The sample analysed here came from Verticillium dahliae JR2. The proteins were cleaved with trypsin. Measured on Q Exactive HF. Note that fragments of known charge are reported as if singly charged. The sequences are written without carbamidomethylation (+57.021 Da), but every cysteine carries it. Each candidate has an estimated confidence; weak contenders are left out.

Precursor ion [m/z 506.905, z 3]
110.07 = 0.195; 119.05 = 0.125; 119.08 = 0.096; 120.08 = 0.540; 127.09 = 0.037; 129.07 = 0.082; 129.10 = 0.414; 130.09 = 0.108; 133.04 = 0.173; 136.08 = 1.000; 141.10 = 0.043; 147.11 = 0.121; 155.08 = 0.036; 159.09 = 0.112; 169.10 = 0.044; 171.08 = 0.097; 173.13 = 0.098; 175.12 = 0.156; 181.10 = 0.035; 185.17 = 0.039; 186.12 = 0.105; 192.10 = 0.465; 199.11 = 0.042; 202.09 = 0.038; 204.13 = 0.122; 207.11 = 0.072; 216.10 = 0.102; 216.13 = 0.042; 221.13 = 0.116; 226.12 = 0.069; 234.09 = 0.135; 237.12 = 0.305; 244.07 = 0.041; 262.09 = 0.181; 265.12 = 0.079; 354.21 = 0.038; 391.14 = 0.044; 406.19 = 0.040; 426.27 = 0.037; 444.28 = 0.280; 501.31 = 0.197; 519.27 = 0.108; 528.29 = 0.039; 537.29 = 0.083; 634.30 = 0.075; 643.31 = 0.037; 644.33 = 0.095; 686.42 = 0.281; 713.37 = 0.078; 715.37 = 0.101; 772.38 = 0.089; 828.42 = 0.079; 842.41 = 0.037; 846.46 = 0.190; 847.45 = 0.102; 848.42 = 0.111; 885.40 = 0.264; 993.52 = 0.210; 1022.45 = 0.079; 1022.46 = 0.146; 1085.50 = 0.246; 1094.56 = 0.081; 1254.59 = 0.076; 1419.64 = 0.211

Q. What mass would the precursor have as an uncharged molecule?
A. In daltons, 1517.693, from (m/z − 1.00728) × 3.

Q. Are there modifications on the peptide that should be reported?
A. Nope.

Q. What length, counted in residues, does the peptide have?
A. Residue count: 14.

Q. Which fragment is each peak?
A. {"imm(H)": 110.07, "a2": 129.10, "imm(C(cam))": 133.04, "imm(W)": 159.09, "y1": 175.12, "a3": 186.12, "y3": 406.19, "y4": 519.27, "b6": 634.30, "b9": 885.40, "y9": 1022.46, "y13": 1419.64}

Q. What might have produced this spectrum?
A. VGGPWHGGHDLACR
Reliability: 0.99

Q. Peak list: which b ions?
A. b6 and b9.